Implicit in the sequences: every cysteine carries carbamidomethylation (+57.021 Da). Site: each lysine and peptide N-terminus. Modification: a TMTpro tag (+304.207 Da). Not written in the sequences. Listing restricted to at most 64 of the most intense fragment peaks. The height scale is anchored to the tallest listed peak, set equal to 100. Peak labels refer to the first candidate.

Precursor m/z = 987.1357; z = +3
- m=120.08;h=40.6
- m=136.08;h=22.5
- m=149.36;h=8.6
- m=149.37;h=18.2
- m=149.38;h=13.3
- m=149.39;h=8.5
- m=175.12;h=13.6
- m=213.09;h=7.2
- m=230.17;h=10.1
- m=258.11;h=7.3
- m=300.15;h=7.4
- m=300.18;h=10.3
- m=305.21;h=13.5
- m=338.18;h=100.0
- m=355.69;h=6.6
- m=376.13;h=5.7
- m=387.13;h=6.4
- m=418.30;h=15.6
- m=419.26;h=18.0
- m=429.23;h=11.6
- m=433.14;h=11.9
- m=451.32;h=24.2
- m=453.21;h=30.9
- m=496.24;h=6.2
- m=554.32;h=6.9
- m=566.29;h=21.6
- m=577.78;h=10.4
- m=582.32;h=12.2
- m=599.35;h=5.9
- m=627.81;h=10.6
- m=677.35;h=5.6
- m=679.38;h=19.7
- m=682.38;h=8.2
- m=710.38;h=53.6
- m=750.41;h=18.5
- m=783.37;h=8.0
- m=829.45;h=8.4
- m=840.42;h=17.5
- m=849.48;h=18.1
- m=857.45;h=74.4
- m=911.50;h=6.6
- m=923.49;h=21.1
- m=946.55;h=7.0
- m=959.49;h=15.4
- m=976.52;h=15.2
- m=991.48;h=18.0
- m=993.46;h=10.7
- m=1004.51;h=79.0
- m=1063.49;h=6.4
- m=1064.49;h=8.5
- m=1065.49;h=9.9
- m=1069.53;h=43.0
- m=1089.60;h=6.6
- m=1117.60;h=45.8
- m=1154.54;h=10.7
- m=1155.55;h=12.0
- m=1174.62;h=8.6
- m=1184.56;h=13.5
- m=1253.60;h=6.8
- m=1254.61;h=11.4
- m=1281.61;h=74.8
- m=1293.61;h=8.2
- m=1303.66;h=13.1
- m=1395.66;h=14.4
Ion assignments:
- y2, 338.18
- b5, 1004.51
- y11, 1281.61
- b4, 857.45
- b3, 710.38
- b6, 1117.60
- y9, 1069.53
- immonium F, 120.08
- y3, 453.21
- immonium Y, 136.08
- y4, 566.29
- y5, 679.38
- y6, 750.41
- y7, 849.48
- b1, 419.26
- b4-NH3, 840.42
- a5, 976.52
- y12, 1395.66
- y1, 175.12
- y10, 1184.56
- intact tag, 305.21
- b8, 1303.66
- b2, 582.32
- internal PDGM(diox), 433.14
- b7, 1174.62
- a4, 829.45
- a3, 682.38
- internal IGE, 300.15
- internal PD, 213.09
- a2, 554.32
- a6, 1089.60
- internal NM(ox)N, 376.13
Call: NYQFFIGENM(ox)NPDGM(diox)VALLDYR, probability 0.85
Molecular formula: C125[13C]7H196N30[15N]2O41S2 | Theoretical neutral mass: 2958.3853 Da | Bond coverage: 19 of 21 | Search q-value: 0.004 | Protein: Translationally-controlled tumor protein (TPT1, P13693)

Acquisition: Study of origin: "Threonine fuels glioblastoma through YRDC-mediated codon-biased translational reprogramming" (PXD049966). Sampled organism(s): Homo sapiens. Conditions of this sample: strain: GSC456; material: glioblastoma stem cells; health: glioblastoma; fraction: 04. Cleavage enzyme: trypsin. How were the spectra acquired? On Orbitrap Fusion Lumos, using HCD.